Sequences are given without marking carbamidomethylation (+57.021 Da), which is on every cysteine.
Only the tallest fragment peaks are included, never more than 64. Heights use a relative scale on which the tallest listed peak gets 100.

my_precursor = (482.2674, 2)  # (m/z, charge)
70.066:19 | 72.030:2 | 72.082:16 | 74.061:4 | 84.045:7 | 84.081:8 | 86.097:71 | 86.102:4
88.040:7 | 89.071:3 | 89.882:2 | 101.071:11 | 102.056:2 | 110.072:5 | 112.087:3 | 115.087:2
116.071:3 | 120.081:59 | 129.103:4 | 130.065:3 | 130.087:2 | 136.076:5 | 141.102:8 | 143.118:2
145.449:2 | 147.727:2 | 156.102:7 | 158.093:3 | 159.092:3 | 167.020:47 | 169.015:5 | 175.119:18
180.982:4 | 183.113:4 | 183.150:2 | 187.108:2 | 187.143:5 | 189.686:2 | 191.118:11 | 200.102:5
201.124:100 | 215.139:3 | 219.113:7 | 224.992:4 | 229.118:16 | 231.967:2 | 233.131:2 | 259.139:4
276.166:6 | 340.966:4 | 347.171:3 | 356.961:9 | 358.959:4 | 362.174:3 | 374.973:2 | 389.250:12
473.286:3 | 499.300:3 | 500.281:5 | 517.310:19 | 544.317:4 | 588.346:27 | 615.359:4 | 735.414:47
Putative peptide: DIFAQLTR
How sure: 99%
Explained intensity: 68% | Neutral mass: 962.520 Da | Order taken from the database: D1-I2
Assigned peaks: 175.119 is y1+, 276.166 is y2+, 389.250 is y3+, 517.310 is y4+, 588.346 is y5+, 735.414 is y6+, 229.118 is b2+, 158.093 is y1-NH3+, 259.139 is y2-NH3+, 499.300 is y4-H2O+, 500.281 is y4-NH3+, 88.040 is a1+, 201.124 is a2+, 187.143 is internal-LT-CO, 191.118 is internal-FA-CO, 200.102 is internal-AQ, 215.139 is internal-LT, 219.113 is internal-FA, 347.171 is internal-FAQ, 74.061 is imm T, 84.045 is imm Q-NH3, 86.097 is imm L/I, 101.071 is imm Q, 112.087 is imm R-NH3, 120.081 is imm F

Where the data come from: The protein sample was treated with trypsin for digestion. Fragmentation was carried out by HCD, with Q Exactive as the instrument.